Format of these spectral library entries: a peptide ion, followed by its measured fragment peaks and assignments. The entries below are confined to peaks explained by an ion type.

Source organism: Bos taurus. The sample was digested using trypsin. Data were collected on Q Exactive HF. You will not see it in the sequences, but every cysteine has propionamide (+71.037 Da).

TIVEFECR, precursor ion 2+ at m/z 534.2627
84.045: 145 imm(E-H2O)
86.097: 999 imm(L/I)
102.055: 26 imm(E)
112.087: 19 imm(R-NH3)
120.081: 39 imm(F)
175.119: 159 y(1)
187.144: 987 a(2)
201.124: 169 int(VE-CO)
215.139: 416 b(2)
229.120: 89 int(VE)
314.207: 33 b(3)
349.165: 97 y(2)
478.204: 49 y(3)
625.274: 218 y(4)
754.316: 195 y(5)
853.385: 403 y(6)
Estimated confidence: 0.99